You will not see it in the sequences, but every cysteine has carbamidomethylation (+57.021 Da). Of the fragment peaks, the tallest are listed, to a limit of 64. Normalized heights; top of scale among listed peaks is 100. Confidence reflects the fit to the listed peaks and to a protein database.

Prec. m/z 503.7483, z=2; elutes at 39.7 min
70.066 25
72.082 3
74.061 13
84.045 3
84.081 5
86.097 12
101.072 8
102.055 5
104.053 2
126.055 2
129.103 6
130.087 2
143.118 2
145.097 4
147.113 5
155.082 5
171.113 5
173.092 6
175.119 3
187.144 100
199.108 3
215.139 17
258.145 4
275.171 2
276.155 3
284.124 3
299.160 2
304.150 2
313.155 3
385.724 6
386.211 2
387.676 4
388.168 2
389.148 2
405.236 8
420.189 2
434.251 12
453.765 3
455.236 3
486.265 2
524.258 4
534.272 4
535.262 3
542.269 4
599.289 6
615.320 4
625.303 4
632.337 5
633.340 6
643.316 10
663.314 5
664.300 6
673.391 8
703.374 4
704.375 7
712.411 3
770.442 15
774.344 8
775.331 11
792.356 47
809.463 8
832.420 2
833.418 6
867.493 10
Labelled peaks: 74.061 a1, 84.045 E-H2O immonium, 84.081 K-NH3 immonium, 86.097 L/I immonium, 101.072 Q immonium, 102.055 E immonium, 104.053 M immonium, 129.103 y1-H2O, 130.087 y1-NH3, 147.113 y1, 187.144 a2, 215.139 b2, 258.145 y2-NH3, 275.171 y2, 387.676 y6-H2O++, 388.168 y6-NH3++, 389.148 internal EMQ, 534.272 y4, 663.314 y5, 774.344 y6-H2O, 775.331 y6-NH3, 792.356 y6
Proposed peptide: TIQ[Deamidated]EMQQK
Chance of being right: 70%
Could also be: TIQEMQQ[Deamidated]K (15%); TIQEMQ[Deamidated]QK (10%)
Localization is not certain.
From protein: Alpha-actinin-4 (ACTN4, O43707) | Organism: Homo sapiens | Measured neutral mass: 1005.482 Da

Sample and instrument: Sample organism: Homo sapiens. The sample: material: glioblastoma cell line cells. Ions fragmented via HCD.